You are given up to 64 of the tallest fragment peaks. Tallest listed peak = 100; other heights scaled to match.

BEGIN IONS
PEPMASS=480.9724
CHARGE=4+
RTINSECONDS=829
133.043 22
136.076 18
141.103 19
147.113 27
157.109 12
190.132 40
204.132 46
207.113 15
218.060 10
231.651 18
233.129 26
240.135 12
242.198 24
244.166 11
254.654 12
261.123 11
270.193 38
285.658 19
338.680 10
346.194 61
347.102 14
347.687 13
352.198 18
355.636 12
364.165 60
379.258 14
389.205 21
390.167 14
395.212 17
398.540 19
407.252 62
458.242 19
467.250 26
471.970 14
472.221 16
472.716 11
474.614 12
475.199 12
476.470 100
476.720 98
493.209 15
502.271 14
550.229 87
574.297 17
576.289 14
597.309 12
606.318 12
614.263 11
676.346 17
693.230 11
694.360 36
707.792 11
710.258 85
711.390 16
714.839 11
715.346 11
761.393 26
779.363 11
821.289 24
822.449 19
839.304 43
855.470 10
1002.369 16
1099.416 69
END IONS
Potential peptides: {"RIHTGEKPYEC(cam)GEC(cam)GK": 0.85, "RIHTGEKPYQ(deam)C(cam)GEC(cam)GK": 0.05}
The evidence is split between these peptides.
Modified residues: carbamidomethylation on C11 and carbamidomethylation on C14
Chemical formula: C79H125N25O27S2
Theoretical neutral mass: 1919.8618 Da
Explained intensity: 71%
Bonds covered: 13 of 15
Measured neutral mass: 1919.860 Da
Fragment annotation (first sequence):
ion	m/z
y1+	147.113
y2+	204.132
y3+	364.165
y4+	493.209
y5+	550.229
y6+	710.258
y6++	355.636
y7+	839.304
y8+	1002.369
y9+	1099.416
y10++	614.263
b2+	270.193
b3+	407.252
b4++	254.654
b6+	694.360
b6++	347.687
b7+	822.449
b10++	606.318
b12++	714.839
b13++	779.363
y4-H2O+	475.199
y6-NH3+	693.230
y7-H2O+	821.289
b6-H2O+	676.346
b6-H2O++	338.680
b10-H2O++	597.309
a2+	242.198
a3+	379.258
prec-H2O++++	476.470
prec-NH3++++	476.720
internal C(cam)G	218.060
internal PY-CO	233.129
internal PY	261.123
internal EC(cam)G	347.102
internal IHT	352.198
internal PYE	390.167
immonium C(cam)	133.043
immonium Y	136.076
b12++ 13C	715.346

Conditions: The sample is from Homo sapiens. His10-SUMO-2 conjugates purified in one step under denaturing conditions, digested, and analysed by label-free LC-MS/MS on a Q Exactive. Sample conditions: strain: U2OS; treatment: hydroxyurea; time: 24 h; extract: His10-SUMO-2 conjugate purification (denaturing). Tandem mass spectra were obtained by HCD.